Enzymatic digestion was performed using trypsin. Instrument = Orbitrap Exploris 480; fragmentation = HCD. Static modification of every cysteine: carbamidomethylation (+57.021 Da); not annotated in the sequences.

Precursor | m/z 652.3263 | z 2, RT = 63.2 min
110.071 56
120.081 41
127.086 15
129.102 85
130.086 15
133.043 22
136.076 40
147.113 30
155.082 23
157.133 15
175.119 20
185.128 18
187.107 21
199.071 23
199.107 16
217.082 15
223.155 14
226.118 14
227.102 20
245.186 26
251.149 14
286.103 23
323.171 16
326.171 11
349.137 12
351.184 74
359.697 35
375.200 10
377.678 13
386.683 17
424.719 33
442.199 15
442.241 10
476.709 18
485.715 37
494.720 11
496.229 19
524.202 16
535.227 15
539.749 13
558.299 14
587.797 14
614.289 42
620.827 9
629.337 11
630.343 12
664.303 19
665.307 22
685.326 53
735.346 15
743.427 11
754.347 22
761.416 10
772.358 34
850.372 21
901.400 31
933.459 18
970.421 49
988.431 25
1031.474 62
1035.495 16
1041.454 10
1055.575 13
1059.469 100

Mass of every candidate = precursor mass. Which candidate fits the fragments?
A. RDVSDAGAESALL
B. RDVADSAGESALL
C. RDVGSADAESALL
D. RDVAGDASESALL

Best fit: D
b and y ion matches: 8 for A, 9 for B, 8 for C and 11 for D.

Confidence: 99%
Assigned peaks: 1059.469 b11, 1031.474 a11, 685.326 b7, 970.421 b10-H2O, 614.289 b6, 485.715 b10-H2O²⁺, 772.358 b8, 901.400 b9, 245.186 y2, 988.431 b10, 754.347 b8-H2O, 933.459 y10, 386.683 b8²⁺, 442.199 b9-H2O²⁺, 377.678 b8-H2O²⁺, 494.720 b10²⁺, 442.241 b4, 1041.454 b11-H2O